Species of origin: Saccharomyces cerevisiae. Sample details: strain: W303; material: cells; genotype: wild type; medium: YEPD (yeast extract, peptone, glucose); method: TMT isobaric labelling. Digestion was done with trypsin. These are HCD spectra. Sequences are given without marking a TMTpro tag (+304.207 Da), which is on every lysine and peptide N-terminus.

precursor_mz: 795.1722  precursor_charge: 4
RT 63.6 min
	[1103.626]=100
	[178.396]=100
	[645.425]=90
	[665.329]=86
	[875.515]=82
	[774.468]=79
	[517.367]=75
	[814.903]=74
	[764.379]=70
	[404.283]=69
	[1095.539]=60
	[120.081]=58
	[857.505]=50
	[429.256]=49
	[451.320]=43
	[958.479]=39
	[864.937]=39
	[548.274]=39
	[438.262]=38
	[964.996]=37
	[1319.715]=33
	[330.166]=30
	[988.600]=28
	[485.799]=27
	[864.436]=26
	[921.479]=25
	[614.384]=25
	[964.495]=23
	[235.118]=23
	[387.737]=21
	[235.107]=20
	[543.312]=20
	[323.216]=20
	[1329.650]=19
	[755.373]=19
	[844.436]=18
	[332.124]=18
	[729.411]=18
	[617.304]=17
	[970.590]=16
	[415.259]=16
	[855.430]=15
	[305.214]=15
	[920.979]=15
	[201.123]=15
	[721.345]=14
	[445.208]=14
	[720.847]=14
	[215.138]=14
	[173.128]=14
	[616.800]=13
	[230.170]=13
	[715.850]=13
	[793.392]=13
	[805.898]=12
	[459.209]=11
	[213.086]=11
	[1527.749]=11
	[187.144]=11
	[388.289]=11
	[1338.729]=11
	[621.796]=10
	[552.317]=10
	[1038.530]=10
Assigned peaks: y1 +K 451.320, y2 +Y 614.384, y3 +D 729.411, y4 +D 844.436, y5 +N 958.479, y6 +H 1095.539, y6^2 548.274, y7^2 +H 616.800, y8 +P 1329.650, y8^2 665.329, y9^2 +T 715.850, y10 +P 1527.749, y10^2 764.379, y11^2 +T 814.903, y12^2 +V 864.436, y13^2 +L 920.979, y14^2 +S 964.495, b1 +V 404.283, b2 +L 517.367, b3 +Q 645.425, b4 +E 774.468, b5 +T 875.515, b6 +L 988.600, b7 +D 1103.626, b20^3 855.430, y10-H2O^2 755.373, y11-H2O^2 805.898, b5-H2O 857.505, b6-H2O 970.590, b9-H2O 1319.715, internal-SL-CO 173.128, internal-TL-CO 187.144, internal-SL 201.123, internal-TL 215.138, internal-FS 235.107, internal-PH 235.118, internal-TLD 330.166, internal-ETLD 459.209, imm(F) 120.081, intact tag 305.214, y7^2+i 617.304, y12^2+i 864.937, y13^2+i 921.479, y14^2+i 964.996
Best candidate: VLQETLDFSLVTPTPHHNDDYK
Chance of being right: 99%
Other possibilities: nothing close
Mods: only the fixed ones | Elemental formula: C131[13C]14H223N31[15N]4O44 | Theoretical neutral mass: 3176.6639 Da | Precursor mass error: -1.3 ppm | Bonds covered: 21 of 21 | Order taken from the database: none